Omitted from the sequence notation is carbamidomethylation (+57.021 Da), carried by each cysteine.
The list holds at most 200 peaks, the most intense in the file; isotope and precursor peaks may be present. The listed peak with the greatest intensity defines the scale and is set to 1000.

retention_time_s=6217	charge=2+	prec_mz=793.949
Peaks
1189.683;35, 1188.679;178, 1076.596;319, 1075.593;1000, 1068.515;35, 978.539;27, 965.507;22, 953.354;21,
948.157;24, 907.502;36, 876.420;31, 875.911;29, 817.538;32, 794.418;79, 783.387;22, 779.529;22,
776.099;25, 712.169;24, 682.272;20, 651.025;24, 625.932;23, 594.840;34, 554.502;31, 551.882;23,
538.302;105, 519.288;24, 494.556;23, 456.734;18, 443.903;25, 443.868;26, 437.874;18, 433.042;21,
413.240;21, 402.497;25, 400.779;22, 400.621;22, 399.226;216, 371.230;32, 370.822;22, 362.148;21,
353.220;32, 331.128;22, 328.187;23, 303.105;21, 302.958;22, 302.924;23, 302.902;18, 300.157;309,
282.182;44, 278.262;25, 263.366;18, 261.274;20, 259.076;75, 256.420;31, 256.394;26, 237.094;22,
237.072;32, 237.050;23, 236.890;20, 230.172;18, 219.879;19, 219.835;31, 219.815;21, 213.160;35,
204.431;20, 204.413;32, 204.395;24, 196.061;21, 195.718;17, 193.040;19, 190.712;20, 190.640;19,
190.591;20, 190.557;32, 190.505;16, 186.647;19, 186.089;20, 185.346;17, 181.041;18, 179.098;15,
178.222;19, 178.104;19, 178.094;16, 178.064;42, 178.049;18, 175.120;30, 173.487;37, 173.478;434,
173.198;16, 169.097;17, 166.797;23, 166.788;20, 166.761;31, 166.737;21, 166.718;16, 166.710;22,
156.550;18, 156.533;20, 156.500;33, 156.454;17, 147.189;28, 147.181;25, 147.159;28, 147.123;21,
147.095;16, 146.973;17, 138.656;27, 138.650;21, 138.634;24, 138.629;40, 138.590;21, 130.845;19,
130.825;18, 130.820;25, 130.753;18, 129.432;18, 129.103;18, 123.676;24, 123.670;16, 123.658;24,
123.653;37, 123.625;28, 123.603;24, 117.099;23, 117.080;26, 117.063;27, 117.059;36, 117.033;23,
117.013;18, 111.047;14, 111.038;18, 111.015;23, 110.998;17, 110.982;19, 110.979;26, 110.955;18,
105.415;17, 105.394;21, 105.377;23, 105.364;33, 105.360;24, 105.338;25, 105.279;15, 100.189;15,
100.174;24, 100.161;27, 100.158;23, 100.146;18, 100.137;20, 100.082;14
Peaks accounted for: 169.097 (internal PA), 175.120 (y(1)+), 213.160 (internal LV), 282.182 (internal LPA), 300.157 (b(3)+), 328.187 (internal DLV), 371.230 (a(4)+), 399.226 (b(4)+), 519.288 (y(5)+), 538.302 (y(10)++), 594.840 (y(11)++), 907.502 (y(8)+), 978.539 (y(9)+), 1075.593 (y(10)+), 1076.596 (y(10)+ 13C), 1188.679 (y(11)+), 1189.683 (y(11)+ 13C)
Peptide: ADLVLPALFQSVSAR
Chance of being right: 99%
Other candidates: none
Modifications: none | Elemental formula: C72H119N19O21 | Calculated monoisotopic mass: 1585.8828 Da | Share of listed intensity explained: 41% | From protein: Potassium uptake protein, TrkH family (DVU_0413, Q72F05) | Residues: 253-267 | Protein's organism: Nitratidesulfovibrio vulgaris | Neutral mass: 1585.883 Da | Residues the ladder does not order: A1-L3, L8-Q10, S11-A14

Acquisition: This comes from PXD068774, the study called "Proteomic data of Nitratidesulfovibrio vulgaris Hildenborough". Derived from Nitratidesulfovibrio vulgaris str. Hildenborough. Recorded for this sample: strain: Hildenborough DSM 644; material: whole cell pellet; treatment: no sulfamethoxazole; dose: 0 µM; medium: hydrogen, acetate, sulfate; time: day 31, late stationary phase; extract: tryptic digest of crude extract. Proteins were subjected to digestion with trypsin. Fragmentation was carried out by HCD, with Orbitrap Fusion as the instrument.